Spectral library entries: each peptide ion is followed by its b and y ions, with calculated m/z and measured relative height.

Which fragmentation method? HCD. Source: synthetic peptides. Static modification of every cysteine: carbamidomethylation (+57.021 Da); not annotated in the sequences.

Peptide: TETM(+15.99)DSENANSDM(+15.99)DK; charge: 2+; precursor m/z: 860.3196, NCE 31
1241.459 (100) y11
910.357 (72) y8
231.098 (69) b2
796.314 (63) y7
1126.432 (61) y10
725.277 (59) y6
611.234 (55) y5
1039.400 (50) y9
409.175 (34) y3
524.202 (31) y4
332.145 (27) b3
262.140 (25) y2
1388.494 (18) y12
594.208 (16) b5
745.274 (16) y13^2
1489.542 (14) y13
147.113 (13) y1

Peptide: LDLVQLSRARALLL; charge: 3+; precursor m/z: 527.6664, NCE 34
734.454 (100) y13^2
676.940 (95) y12^2
620.398 (50) y11^2
570.864 (33) y10^2
229.118 (19) b2
725.449 (7) b13^2
668.907 (6) b12^2
506.835 (5) y9^2
342.202 (4) b3
245.186 (3) y2
132.102 (2) y1
450.293 (2) y8^2
612.365 (2) b11^2
656.445 (2) y6

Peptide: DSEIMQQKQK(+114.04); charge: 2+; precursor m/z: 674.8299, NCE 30
904.467 (100) y6
332.109 (93) b3
773.426 (40) y5
261.156 (36) y1
517.309 (36) y3
445.193 (29) b4
645.368 (26) y4
389.214 (21) y2
1017.551 (20) y7
203.066 (15) b2

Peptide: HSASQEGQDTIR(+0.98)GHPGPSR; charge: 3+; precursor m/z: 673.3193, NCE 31
513.278 (100) y5
707.358 (59) y7
225.098 (40) b2
354.183 (20) y7^2
864.443 (15) y8
650.337 (13) y6
940.375 (13) b9
940.946 (13) y18^2
521.215 (12) b10^2
640.269 (12) b6
1041.423 (12) b10
897.430 (11) y17^2
511.226 (8) b5
753.340 (8) b14^2
416.225 (7) y4
825.349 (7) b8
296.135 (6) b3
325.672 (6) y6^2
689.845 (6) y13^2
1154.507 (6) b11
175.119 (5) y1
359.204 (5) y3
383.167 (5) b4
539.791 (5) y10^2
257.143 (4) y5^2
470.691 (4) b9^2
697.290 (4) b7
861.911 (4) y16^2
432.725 (3) y8^2
489.267 (3) y9^2
656.300 (3) b12^2
754.366 (3) y14^2
977.528 (3) y9
349.149 (1) b7^2
413.178 (1) b8^2
597.305 (1) y11^2
818.395 (1) y15^2
1078.575 (1) y10
1193.602 (1) y11
1368.614 (1) b13

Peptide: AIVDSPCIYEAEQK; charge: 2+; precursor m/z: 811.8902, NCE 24
185.128 (100) b2
1137.525 (88) y9
569.266 (63) y9^2
1339.583 (50) y11
612.782 (33) y10^2
486.256 (31) b5
719.830 (31) y12^2
767.357 (31) y6
284.197 (30) b3
1224.557 (29) y10
1438.652 (21) y12
399.224 (20) b4
475.251 (20) y4
604.294 (18) y5
275.171 (11) y2
404.214 (9) y3
1040.472 (8) y8
880.441 (7) y7
147.113 (6) y1
856.423 (4) b8
670.295 (3) y11^2
743.339 (3) b7
520.740 (2) y8^2
776.372 (2) y13^2
1019.487 (2) b9
1148.529 (2) b10
583.309 (1) b6
1219.566 (1) b11
1348.609 (1) b12

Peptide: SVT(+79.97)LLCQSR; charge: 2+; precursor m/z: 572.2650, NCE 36
663.324 (100) y5
550.240 (74) y4
776.408 (39) y6
175.119 (14) y1
187.108 (14) b2
368.122 (11) b3
390.210 (11) y3
262.151 (8) y2
332.166 (5) y5^2
388.708 (1) y6^2

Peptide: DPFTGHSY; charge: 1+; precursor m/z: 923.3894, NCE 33
808.362 (100) y7
406.172 (74) y3
564.241 (48) y5
655.283 (45) b6
463.194 (41) y4
742.315 (29) b7
711.310 (21) y6
518.225 (20) b5
213.087 (12) b2
360.155 (11) b3
461.203 (11) b4
269.113 (6) y2
182.081 (2) y1

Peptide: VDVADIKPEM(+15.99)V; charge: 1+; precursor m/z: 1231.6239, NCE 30
500.235 (100) b5
491.217 (49) y4
613.319 (46) b6
619.312 (46) y5
314.171 (26) b3
732.396 (20) y6
385.208 (13) b4
215.103 (10) b2
265.122 (10) y2
741.414 (8) b7
838.467 (8) b8
967.509 (7) b9
1132.555 (6) y10
1017.529 (5) y9
1114.545 (3) b10

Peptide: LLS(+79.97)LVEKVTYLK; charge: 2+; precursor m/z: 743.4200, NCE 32
880.514 (100) y7
979.582 (87) y8
147.113 (58) y1
524.308 (39) y4
751.471 (39) y6
260.197 (37) y2
1092.666 (32) y9
227.175 (28) b2
623.376 (28) y5
423.260 (23) y3
394.174 (15) b3
630.336 (15) y10^2
546.837 (14) y9^2
1259.665 (11) y10
490.295 (8) y8^2
440.761 (3) y7^2

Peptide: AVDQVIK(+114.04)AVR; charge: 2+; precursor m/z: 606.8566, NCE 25
700.446 (100) y5
521.804 (70) y8^2
1042.600 (59) y8
799.515 (46) y6
587.362 (45) y4
175.119 (38) y1
513.267 (27) b5
171.113 (25) b2
345.224 (25) y3
414.198 (25) b4
274.187 (21) y2
927.573 (18) y7
286.140 (14) b3
1038.594 (14) b9
626.351 (10) b6
868.489 (9) b7
571.338 (8) y9^2
939.526 (8) b8

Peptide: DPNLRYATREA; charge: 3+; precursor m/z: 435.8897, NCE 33
547.283 (100) y5
490.270 (32) y8^2
476.246 (21) y4
595.817 (18) y10^2
596.315 (11) b5
433.728 (10) y7^2
710.347 (7) y6
375.199 (4) y3
213.087 (3) b2

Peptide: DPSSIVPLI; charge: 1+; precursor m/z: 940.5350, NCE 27
599.304 (100) b6
500.235 (48) b5
342.239 (31) y3
441.307 (16) y4
387.151 (14) b4
300.119 (4) b3
696.356 (3) b7
809.440 (3) b8
245.186 (2) y2
213.087 (1) b2

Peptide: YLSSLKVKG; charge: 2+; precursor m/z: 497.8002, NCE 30
718.446 (100) y7
277.155 (37) b2
831.530 (16) y8
416.269 (15) y8^2
631.414 (12) y6
359.727 (10) y7^2
204.134 (8) y2
431.298 (7) y4
544.382 (5) y5
791.466 (5) b7
303.203 (4) y3
364.187 (4) b3
564.303 (2) b5

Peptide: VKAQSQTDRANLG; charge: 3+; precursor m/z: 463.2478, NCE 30
600.310 (100) b11^2
228.171 (31) b2
746.379 (23) y7
543.289 (16) b10^2
645.331 (16) y6
189.123 (11) y2
299.208 (7) b3
644.834 (7) y12^2
427.266 (6) b4
530.305 (5) y5
514.298 (4) b5
656.852 (4) b12^2
257.653 (3) b5^2
507.770 (3) b9^2
321.682 (2) b6^2
642.357 (2) b6
961.470 (2) y9